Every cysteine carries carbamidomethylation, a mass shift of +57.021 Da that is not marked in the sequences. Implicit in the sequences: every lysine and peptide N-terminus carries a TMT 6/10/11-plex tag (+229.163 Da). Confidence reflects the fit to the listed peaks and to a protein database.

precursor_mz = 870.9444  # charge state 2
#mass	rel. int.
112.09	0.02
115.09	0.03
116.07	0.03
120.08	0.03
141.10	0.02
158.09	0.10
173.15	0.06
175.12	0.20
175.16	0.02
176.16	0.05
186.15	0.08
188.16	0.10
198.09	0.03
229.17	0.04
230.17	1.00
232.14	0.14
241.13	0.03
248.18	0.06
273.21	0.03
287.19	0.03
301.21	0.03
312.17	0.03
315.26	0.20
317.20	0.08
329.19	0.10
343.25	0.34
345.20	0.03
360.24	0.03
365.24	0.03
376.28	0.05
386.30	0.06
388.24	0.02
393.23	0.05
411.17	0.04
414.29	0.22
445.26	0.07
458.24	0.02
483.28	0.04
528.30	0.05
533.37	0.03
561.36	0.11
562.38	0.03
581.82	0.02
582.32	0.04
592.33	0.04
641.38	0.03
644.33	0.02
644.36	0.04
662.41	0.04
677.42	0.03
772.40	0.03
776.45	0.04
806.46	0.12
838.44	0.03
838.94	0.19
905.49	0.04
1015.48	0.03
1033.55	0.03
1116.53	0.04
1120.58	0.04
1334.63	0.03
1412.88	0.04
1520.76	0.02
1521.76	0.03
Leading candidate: LAFTNEQSVEAM[+15.9949]R
P(correct): 0.99
Molecular formula: C71[13C]4H122N19[15N]O25S
Precursor error: +1.6 ppm
Backbone bonds with an ion: 9 of 12
Protein's organism: Emiliania huxleyi
Precursor neutral mass: 1739.874 Da
Order not fixed by the main ion series: V9-M12
Explained peaks: 230.17 [tag ion], 343.25 [b1], 414.29 [b2], 315.26 [a1], 175.12 [y1], 838.94 [prec-CH4SO++], 561.36 [b3], 158.09 [y1-NH3], 329.19 [y3-CH4SO], 386.30 [a2], 776.45 [b5], 662.41 [b4], 905.49 [b6], 1120.58 [b8], 1116.53 [y10-CH4SO], 1334.63 [y12-CH4SO], 120.08 [F immonium], 533.37 [a3], 1015.48 [y9-CH4SO], 1033.55 [b7], 772.40 [y7-CH4SO], 458.24 [y4-CH4SO], 644.33 [y6-CH4SO], 112.09 [R-NH3 immonium]

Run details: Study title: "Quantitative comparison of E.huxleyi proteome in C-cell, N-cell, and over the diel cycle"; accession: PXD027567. The sample derives from Emiliania huxleyi. Proteins were proteolysed with trypsin. The spectra come from Q Exactive HF, and fragmentation was by HCD.